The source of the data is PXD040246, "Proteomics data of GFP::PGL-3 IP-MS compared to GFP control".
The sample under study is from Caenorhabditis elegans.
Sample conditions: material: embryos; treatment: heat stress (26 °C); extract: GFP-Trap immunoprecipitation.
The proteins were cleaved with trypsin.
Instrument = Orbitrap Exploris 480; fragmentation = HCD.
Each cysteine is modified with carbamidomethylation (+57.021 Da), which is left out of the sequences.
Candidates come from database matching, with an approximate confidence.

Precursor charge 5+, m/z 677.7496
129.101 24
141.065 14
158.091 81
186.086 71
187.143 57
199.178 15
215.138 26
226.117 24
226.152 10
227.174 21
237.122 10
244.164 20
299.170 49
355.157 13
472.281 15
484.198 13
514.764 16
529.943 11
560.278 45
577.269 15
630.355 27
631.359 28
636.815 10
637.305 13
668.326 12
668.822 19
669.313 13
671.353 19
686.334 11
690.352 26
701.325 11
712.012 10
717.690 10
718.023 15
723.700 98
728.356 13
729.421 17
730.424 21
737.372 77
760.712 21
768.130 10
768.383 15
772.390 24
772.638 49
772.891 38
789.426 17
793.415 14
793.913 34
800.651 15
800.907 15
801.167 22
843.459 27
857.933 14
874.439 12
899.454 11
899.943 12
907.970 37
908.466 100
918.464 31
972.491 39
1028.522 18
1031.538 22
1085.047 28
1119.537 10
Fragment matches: {"560.278": "y9++", "737.372": "y12++ +PKE", "793.913": "y13++ +L", "907.970": "y15++ +EV", "972.491": "y16++ +E", "1085.047": "y18++ +PQ", "723.700": "y18+++", "186.086": "b2 +NA", "299.170": "b3 +L", "899.943": "b16++", "129.101": "y1-H2O", "899.454": "y15-NH3++", "158.091": "a2", "355.157": "EPQ internal", "577.269": "PDHVQ internal", "690.352": "PDHVQI internal"}
Call: NALPDHVQIVEPQEEVLPKEPHSQHKEEK (very likely, 90%)
Mods: none
Monoisotopic mass: 3383.7110 Da
Precursor error: +0.2 ppm
Explained intensity: 40%
Bonds covered: 8 of 28
Source protein: Small ribosomal subunit protein uS3 (rps-3, P48152)
Protein positions: 204-232
Species: Caenorhabditis elegans
Measured neutral mass: 3383.712 Da
Stretches of unproven order: N1-A2, P4-E11, P12-Q13, E15-V16, P18-E20, P21-K29